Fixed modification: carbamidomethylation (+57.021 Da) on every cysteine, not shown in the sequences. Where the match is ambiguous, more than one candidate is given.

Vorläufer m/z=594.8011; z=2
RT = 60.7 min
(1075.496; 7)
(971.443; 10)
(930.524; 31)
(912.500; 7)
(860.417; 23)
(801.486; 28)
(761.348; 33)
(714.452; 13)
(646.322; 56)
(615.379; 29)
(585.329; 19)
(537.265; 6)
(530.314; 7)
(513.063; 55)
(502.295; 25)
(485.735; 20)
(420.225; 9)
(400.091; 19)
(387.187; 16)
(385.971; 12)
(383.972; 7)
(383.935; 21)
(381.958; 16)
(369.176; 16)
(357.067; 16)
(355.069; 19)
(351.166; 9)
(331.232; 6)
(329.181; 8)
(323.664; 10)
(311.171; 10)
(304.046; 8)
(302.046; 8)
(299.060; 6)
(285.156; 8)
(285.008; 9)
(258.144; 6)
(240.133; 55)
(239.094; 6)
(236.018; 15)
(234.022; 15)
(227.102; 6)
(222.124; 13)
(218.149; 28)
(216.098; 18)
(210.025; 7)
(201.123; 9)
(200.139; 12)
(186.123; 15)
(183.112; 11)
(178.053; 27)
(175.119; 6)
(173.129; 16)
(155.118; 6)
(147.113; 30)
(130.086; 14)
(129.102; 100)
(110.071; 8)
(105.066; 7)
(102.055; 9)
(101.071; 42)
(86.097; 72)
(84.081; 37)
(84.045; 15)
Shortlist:
#1 LSQVDPEMAAK: 99%
Modifications: none | Molecular formula: C50H85N13O18S | Error: +1.7 ppm | Explained intensity: 48% | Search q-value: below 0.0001 | Neutral mass: 1187.588 Da | Order not shown by the fragments: P6-E7, M8-A9
Peak assignments: 84.045 [immonium E-18], 84.081 [immonium K-17], 86.097 [immonium L/I], 101.071 [immonium Q], 102.055 [immonium E], 129.102 [y1-18], 130.086 [y1-17], 147.113 [y1], 173.129 [a2], 183.112 [b2-18], 200.139 [y2-18], 201.123 [b2], 218.149 [y2], 311.171 [b3-18], 323.664 [y6(2+)], 329.181 [b3], 420.225 [y4], 485.735 [y9-18(2+)], 646.322 [y6], 761.348 [y7], 860.417 [y8], 971.443 [b9], 1075.496 [y10]

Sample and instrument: Organisms in this study: Homo sapiens and Mus musculus. Digested with trypsin. Spectra from Q Exactive.